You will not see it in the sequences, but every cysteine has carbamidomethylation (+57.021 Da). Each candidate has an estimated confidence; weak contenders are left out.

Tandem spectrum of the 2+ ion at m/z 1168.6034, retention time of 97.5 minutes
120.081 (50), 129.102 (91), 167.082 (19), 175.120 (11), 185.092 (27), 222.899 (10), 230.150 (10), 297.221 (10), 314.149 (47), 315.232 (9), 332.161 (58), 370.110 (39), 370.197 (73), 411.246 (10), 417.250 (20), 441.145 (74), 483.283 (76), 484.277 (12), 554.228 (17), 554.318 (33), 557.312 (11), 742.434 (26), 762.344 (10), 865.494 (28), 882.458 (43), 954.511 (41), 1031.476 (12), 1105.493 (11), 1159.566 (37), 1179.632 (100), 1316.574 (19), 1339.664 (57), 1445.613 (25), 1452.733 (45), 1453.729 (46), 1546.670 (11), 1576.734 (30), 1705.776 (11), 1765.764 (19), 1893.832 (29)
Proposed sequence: GTVLLADN(deam)VICPGAPDFLAHVR (confidence 0.80); GTVLLADNVICPGAPDFLAHVR isolated at M+1 (confidence 0.10)
The extra dalton could be deamidation or an isotope peak.
Source protein: Catechol O-methyltransferase (COMT, P21964); Residues: 213-234
Ions assigned, assuming the first: imm. F = 120.081, y1 = 175.120, a3 = 230.150, y3 = 411.246, y6 = 742.434, y8 = 954.511, y11 = 1179.632, y12 = 1339.664, y13 = 1452.733, y13 M+1 = 1453.729

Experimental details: The sample analysed here came from Homo sapiens. The sample: material: liver tissue; method: LC-MS/MS, Q Exactive HF. Peptides were generated by digestion with trypsin. The technique used to fragment the peptides was HCD.